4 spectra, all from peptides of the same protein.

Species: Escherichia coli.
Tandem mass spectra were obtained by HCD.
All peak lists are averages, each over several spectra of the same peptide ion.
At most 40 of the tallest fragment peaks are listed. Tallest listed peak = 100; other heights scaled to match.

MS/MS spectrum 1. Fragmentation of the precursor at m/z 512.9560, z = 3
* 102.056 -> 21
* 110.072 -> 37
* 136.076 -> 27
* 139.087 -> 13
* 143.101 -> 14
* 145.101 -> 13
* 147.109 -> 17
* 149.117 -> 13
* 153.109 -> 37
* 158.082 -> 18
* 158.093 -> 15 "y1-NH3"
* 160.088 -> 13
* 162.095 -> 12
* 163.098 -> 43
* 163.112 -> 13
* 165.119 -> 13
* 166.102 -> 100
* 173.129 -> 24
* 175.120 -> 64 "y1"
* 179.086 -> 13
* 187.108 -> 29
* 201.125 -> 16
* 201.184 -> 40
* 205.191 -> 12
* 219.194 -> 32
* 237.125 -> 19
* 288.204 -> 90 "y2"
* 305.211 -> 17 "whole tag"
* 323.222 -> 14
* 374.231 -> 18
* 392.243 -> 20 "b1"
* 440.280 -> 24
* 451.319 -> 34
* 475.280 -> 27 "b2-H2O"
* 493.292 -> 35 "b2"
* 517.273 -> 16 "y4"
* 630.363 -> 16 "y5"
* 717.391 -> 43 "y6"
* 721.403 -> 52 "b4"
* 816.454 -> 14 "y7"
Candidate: (itraq8)-STLDVSLNDLR (0.99)

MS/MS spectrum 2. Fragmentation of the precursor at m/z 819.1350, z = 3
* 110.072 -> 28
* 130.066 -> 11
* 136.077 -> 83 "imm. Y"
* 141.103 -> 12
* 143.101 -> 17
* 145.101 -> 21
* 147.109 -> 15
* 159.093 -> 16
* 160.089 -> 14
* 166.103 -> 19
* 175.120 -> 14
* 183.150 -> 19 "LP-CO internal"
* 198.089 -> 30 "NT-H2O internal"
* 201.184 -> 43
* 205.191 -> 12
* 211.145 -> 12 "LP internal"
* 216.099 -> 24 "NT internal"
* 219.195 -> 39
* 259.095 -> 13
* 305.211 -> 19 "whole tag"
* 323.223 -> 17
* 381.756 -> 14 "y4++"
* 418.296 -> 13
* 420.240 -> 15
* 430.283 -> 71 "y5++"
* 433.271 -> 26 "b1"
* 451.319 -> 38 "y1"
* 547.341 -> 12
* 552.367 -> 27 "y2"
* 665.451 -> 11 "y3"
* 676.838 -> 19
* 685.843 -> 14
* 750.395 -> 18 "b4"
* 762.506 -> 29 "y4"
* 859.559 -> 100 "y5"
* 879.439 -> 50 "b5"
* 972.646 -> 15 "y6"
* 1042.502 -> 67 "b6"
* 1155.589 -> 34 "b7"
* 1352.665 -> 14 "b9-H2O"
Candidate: (itraq8)-QTTDEYINTILPPLTK(itraq8) (0.99)

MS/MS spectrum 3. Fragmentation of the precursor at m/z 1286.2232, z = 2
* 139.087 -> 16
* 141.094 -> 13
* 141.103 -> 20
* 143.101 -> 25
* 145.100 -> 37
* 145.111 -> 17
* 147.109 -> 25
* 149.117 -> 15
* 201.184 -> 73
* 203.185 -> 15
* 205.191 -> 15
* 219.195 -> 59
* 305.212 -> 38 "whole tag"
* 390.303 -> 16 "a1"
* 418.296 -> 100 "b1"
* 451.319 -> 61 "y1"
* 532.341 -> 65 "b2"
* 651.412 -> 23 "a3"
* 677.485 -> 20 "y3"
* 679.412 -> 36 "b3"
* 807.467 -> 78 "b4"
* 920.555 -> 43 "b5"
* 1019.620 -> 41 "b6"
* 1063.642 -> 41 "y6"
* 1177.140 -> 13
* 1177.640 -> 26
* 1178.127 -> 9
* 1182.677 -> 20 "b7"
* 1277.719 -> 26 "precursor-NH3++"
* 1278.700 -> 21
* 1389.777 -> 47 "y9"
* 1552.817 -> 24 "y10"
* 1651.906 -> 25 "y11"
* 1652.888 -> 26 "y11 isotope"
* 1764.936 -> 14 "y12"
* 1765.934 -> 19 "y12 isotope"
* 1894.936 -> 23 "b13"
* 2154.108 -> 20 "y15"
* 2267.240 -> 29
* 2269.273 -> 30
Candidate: (itraq8)-LNFQIVYPNDRDDLLK(itraq8) (0.99)

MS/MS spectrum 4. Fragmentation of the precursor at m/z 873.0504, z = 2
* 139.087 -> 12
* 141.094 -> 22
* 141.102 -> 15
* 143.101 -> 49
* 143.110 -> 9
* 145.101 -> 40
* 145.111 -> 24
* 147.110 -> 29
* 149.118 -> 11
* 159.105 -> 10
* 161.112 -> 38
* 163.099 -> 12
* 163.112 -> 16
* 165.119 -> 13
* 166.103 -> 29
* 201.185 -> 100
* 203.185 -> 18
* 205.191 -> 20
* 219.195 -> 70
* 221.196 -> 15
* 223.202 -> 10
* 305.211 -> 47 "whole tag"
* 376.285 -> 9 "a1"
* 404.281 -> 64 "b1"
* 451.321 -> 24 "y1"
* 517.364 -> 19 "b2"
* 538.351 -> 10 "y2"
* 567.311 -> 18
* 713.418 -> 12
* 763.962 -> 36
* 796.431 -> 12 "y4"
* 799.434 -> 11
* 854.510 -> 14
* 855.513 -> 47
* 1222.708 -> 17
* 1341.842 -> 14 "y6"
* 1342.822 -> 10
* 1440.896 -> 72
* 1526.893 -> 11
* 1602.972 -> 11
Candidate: (itraq8)-VLK(itraq8)EESK(itraq8) (0.99)

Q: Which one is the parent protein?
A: Inducible lysine decarboxylase (cadA, P0A9H3).

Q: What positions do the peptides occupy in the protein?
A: LNFQIVYPNDRDDLLK (29-44), STLDVSLNDLR (87-97), QTTDEYINTILPPLTK (119-134), VLKEESK (708-714).

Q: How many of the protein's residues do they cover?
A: 7%, that is 50 of 715 residues.